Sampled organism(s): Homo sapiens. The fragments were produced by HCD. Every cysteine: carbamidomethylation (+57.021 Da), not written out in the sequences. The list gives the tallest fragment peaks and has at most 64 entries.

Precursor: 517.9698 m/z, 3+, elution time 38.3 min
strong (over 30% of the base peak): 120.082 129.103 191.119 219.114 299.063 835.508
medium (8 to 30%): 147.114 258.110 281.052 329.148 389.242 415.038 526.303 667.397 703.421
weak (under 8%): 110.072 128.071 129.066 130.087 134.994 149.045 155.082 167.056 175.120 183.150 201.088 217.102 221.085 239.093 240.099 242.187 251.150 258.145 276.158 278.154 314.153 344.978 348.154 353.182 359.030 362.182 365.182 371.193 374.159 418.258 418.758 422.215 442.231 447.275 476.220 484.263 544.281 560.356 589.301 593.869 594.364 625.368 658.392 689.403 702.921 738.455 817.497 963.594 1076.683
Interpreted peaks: y(1) (147.114), y(2) (276.158), y(3) (389.242), y(4) (526.303), y(5) (625.368), y(6) (738.455), y(7) (835.508), y(7)(2+) (418.258), y(8) (963.594), y(9) (1076.683), y(11)(2+) (667.397), y(12)(2+) (702.921), b(2) (219.114), b(3) (348.154), b(4) (476.220), b(5) (589.301), y(1)-H2O (129.103), y(1)-NH3 (130.087), y(2)-H2O (258.145), y(7)-H2O (817.497), y(10)-H2O(2+) (593.869), y(10)-NH3(2+) (594.364), y(11)-H2O(2+) (658.392), a(2) (191.119), int. AE (201.088), int. EQ-H2O (240.099), int. LK (242.187), int. HL (251.150), int. EQ (258.110), int. AEQ (329.148), int. EQL-H2O (353.182), int. EQL (371.193), int. AEQL (442.231), int. PLVH (447.275), int. PLVHL (560.356), int. PLVHLE (689.403), immonium H (110.072), immonium F (120.082), y(7)(2+) M+1 (418.758), y(12)(2+) M+1 (703.421)
Assignment: FAEQLKPLVHLEK
P(correct): 0.99
Competing matches: n/a
Chemical formula: C73H118N18O19 | Calculated mass: 1550.8821 Da | Precursor error: +3.5 ppm | Intensity explained: 77% | Bond coverage: 12 of 12 | Source protein: Mediator of RNA polymerase II transcription subunit 18 (MED18, Q9BUE0) | Residues: 189-201 | Organism: Homo sapiens | Order not shown by the fragments: none